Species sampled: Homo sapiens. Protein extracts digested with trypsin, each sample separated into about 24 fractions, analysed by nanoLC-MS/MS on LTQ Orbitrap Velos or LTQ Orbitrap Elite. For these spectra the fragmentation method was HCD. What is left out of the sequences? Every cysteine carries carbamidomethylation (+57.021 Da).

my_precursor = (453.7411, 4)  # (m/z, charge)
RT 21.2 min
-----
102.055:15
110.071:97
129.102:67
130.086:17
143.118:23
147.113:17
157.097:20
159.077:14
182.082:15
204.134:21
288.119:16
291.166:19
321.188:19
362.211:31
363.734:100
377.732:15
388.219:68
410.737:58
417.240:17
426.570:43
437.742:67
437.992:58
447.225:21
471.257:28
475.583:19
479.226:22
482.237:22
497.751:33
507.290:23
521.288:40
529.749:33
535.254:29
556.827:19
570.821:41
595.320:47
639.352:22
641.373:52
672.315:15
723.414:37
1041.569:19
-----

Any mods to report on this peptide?
Yes. Present: oxidation on M13.

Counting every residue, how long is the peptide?
The peptide has 17 residues.

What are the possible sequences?
AVRKGEITGEVHM[Oxidation]PSGK - 99%

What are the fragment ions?
102.055	immonium E
110.071	immonium H
129.102	y(1)-18
130.086	y(1)-17
143.118	a(2)
147.113	y(1)
159.077	int(TG)
204.134	y(2)
288.119	int(TGE)
291.166	y(3)
321.188	b(6)^2
377.732	b(7)^2
388.219	y(4)
426.570	b(12)^3
437.742	precursor-64^4
437.992	precursor-64^4 M+1
447.225	y(9)-64^2
471.257	y(5)-64
475.583	b(13)^3
479.226	y(9)^2
497.751	y(10)-64^2
521.288	b(10)^2
529.749	y(10)^2
535.254	y(5)
570.821	b(11)^2
639.352	b(12)^2
641.373	b(6)
672.315	y(6)
1041.569	b(10)

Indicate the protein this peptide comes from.
Filamin-B (FLNB, O75369), residues 1754 to 1770.

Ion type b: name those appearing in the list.
b6, b7, b10, b11, b12 and b13.

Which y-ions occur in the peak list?
y1, y2, y3, y4, y5, y6, y9 and y10.

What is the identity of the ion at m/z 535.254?
It is y(5) at m/z 535.254: the last 5 residues (MPSGK), charge 1+.